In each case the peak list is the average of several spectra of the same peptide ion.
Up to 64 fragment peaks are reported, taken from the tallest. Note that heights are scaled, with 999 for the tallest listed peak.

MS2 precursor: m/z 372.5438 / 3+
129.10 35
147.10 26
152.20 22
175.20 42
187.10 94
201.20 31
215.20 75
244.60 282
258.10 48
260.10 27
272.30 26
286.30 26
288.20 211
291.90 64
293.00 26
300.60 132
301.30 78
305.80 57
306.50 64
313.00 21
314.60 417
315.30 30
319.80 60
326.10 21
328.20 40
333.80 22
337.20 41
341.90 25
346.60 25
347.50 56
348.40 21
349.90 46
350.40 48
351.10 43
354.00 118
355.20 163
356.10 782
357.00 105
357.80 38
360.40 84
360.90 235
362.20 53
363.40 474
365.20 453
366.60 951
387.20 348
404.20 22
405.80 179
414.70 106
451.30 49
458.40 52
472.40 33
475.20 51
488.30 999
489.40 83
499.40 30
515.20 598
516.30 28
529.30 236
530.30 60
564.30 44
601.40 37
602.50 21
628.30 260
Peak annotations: a1 (129.10), y1 (175.20), y4(2+) (244.60), y2 (288.20), b5(2+) (314.60), y6(2+) or b6(2+) (365.20), p-H2O(3+) (366.60), b3 or y3 (387.20), b7-H2O(2+) (405.80), b7(2+) (414.70), y4 (488.30), y4 13C (489.40), b4 (515.20), b4 13C (516.30), y5 (601.40), b5 (628.30)
Ranking:
1) RDDQITVIR | 0.99
Molecular formula: C46H82N16O16 | Calculated mass: 1114.6095 Da | Share of listed intensity explained: 56% | Cleavages seen: 4 of 8 | From protein: Large ribosomal subunit protein uL24 (rpl26, P78946) | Taxon: Schizosaccharomyces pombe

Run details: Species: Schizosaccharomyces pombe. Fragmentation used: CID. Fragment tolerance: 0.5 m/z.